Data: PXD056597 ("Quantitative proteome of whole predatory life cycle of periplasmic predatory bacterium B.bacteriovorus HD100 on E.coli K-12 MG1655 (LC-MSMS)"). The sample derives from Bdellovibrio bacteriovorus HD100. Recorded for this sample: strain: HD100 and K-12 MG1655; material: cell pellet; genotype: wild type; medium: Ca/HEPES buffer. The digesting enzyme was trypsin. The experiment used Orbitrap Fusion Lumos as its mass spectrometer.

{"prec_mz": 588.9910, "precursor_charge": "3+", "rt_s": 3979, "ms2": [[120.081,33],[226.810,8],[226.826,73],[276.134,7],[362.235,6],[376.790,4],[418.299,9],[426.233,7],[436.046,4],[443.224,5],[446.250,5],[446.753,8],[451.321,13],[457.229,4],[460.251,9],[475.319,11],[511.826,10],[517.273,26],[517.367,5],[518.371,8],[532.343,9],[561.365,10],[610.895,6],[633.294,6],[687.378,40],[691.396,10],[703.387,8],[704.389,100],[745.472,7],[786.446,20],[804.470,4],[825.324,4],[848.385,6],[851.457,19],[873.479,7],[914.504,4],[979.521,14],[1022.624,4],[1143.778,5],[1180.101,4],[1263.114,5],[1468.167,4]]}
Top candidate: (tmtpro)-GLGGDFQVVAGPSTR
Confidence: 99%
Molecular formula: C71[13C]7H126N20[15N]2O24 | Monoisotopic mass: 1763.9491 Da | Error: +1.2 ppm | Share of listed intensity explained: 55% | Bond coverage: 9 of 14 | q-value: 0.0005 | From protein: Penicillin G acylase (Bd2313, Q6MKS0) | Residues: 666-680 | Taxon: Bdellovibrio bacteriovorus | Neutral mass: 1763.951 Da
Annotated peaks: y4 460.251, y5 517.273, y7 687.378, y8 786.446, y9 914.504, b1 362.235, b2 475.319, b3 532.343, b5 704.389, b6 851.457, b7 979.521, y4-NH3 443.224, internal FQ 276.134, imm. F 120.081